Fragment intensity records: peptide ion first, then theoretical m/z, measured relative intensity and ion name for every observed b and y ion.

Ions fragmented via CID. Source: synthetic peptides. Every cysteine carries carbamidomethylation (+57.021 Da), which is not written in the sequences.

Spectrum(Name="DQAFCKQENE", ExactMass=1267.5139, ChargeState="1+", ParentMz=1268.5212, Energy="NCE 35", mzs=[462.198, 519.205, 622.229, 647.299, 750.324, 807.330, 878.383, 954.399, 1007.425, 1025.436, 1121.468, 1153.494], intensities=[7, 4, 21, 34, 18, 60, 95, 46, 100, 50, 90, 63], ion=["b_4", "y_4", "b_5", "y_5", "b_6", "y_6", "b_7", "y_7", "b_8", "y_8", "b_9", "y_9"])

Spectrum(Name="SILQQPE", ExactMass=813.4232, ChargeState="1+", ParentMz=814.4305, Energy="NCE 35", mzs=[245.113, 314.207, 373.172, 442.266, 501.230, 570.325, 614.314, 667.377, 727.398], intensities=[1, 4, 7, 14, 5, 100, 6, 3, 1], ion=["y_2", "b_3", "y_3", "b_4", "y_4", "b_5", "y_5", "b_6", "y_6"])

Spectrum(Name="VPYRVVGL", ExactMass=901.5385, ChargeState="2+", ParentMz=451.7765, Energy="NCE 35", mzs=[189.123, 197.128, 288.192, 308.184, 353.716, 357.719, 386.229, 402.242, 516.293, 543.361, 615.361, 706.425, 714.430, 771.451, 803.477], intensities=[8, 4, 2, 3, 2, 8, 5, 100, 2, 3, 7, 19, 17, 5, 12], ion=["y_2", "b_2", "y_3", "b_5++", "y_6++", "b_6++", "b_7++", "y_7++", "b_4", "y_5", "b_5", "y_6", "b_6", "b_7", "y_7"])

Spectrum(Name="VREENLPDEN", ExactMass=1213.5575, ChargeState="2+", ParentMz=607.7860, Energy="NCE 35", mzs=[256.177, 262.103, 377.130, 474.183, 477.238, 514.262, 541.759, 587.267, 628.305, 701.310, 741.389, 838.442, 953.469, 959.395, 1082.511], intensities=[1, 2, 1, 74, 1, 3, 25, 8, 8, 2, 100, 2, 6, 3, 15], ion=["b_2", "y_2", "y_3", "y_4", "b_8++", "b_4", "b_9++", "y_5", "b_5", "y_6", "b_6", "b_7", "b_8", "y_8", "b_9"])

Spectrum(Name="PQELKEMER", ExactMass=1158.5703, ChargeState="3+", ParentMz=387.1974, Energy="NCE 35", mzs=[175.119, 226.119, 282.626, 298.674, 304.162, 346.673, 355.161, 363.195, 403.215, 428.715, 435.202, 468.245, 493.237, 531.766, 564.245, 596.340, 692.340, 805.424], intensities=[33, 46, 15, 2, 20, 26, 89, 26, 100, 6, 67, 91, 4, 63, 96, 19, 6, 2], ion=["y_1", "b_2", "y_4++", "b_5++", "y_2", "y_5++", "b_3", "b_6++", "y_6++", "b_7++", "y_3", "b_4", "b_8++", "y_8++", "y_4", "b_5", "y_5", "y_6"])

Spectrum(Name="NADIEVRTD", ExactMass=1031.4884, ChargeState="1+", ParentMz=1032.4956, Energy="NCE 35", mzs=[391.194, 490.262, 543.241, 619.305, 642.309, 732.389, 798.410, 847.416, 899.458, 918.453], intensities=[2, 33, 3, 3, 3, 100, 15, 14, 17, 4], ion=["y_3", "y_4", "b_5", "y_5", "b_6", "y_6", "b_7", "y_7", "b_8", "y_8"])

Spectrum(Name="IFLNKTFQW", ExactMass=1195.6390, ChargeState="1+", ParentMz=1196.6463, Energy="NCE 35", mzs=[480.224, 488.287, 581.272, 616.382, 709.367, 717.429, 823.410, 864.498, 936.494, 992.556, 1083.562], intensities=[3, 15, 1, 18, 18, 35, 23, 57, 17, 100, 3], ion=["y_3", "b_4", "y_4", "b_5", "y_5", "b_6", "y_6", "b_7", "y_7", "b_8", "y_8"])

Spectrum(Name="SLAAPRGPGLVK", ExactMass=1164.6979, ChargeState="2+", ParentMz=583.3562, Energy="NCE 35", mzs=[201.123, 246.181, 272.160, 298.679, 343.198, 359.265, 404.227, 412.261, 416.287, 440.250, 447.780, 460.769, 483.298, 510.303, 513.340, 539.840, 570.361, 596.352, 653.373, 726.462, 750.426, 807.447, 823.515, 894.552, 920.531, 965.589, 1019.600], intensities=[21, 10, 30, 2, 6, 2, 2, 26, 2, 1, 37, 6, 63, 5, 5, 13, 9, 6, 5, 3, 2, 8, 100, 23, 56, 47, 80], ion=["b_2", "y_2", "b_3", "b_6++", "b_4", "y_3", "b_9++", "y_8++", "y_4", "b_5", "y_9++", "b_10++", "y_10++", "b_11++", "y_5", "y_11++", "y_6", "b_6", "b_7", "y_7", "b_8", "b_9", "y_8", "y_9", "b_10", "y_10", "b_11"])

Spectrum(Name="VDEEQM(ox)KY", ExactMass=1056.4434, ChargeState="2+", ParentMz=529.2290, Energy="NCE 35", mzs=[182.081, 215.103, 293.139, 310.176, 344.145, 422.181, 438.692, 457.212, 473.188, 479.695, 585.270, 601.246, 714.313, 748.282, 843.355, 876.377, 958.382], intensities=[33, 51, 8, 33, 18, 17, 60, 67, 27, 13, 32, 22, 44, 37, 100, 50, 38], ion=["y_1", "b_2", "y_4++", "y_2", "b_3", "y_6++", "b_7++", "y_3", "b_4", "y_7++", "y_4", "b_5", "y_5", "b_6", "y_6", "b_7", "y_7"])